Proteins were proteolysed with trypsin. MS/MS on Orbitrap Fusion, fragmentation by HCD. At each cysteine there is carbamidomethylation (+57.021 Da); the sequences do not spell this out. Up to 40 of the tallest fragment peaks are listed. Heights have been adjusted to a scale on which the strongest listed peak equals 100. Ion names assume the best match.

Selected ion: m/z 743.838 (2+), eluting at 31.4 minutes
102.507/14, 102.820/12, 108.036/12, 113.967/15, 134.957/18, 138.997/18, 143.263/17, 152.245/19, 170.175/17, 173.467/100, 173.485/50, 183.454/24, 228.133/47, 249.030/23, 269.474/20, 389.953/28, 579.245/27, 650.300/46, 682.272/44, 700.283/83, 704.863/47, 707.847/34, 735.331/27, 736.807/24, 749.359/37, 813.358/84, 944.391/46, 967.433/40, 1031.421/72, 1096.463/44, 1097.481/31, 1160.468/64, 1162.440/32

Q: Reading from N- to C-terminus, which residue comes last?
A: It is arginine (R).

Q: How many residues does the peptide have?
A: 14 residues in total.

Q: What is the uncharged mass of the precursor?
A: By the relation M = (m/z − 1.00728) × 2, M is 1485.661 Da.

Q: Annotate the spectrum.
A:
b(3)	228.133
y(5)	579.245
y(6)	650.300
prec-NH3^2+	735.331
y(7)-CH4SO	749.359
y(7)	813.358
y(8)	944.391
y(9)	1031.421
y(10)-CH4SO	1096.463
y(10)	1160.468

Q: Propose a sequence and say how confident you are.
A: VGAVESMYADM[+15.9949]AAR
Reliability: very strong, 99%

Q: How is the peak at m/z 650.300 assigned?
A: What appears at m/z 650.300 is y(6), namely the last 6 residues (ADMAAR), charge 1+.

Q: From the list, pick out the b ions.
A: b3.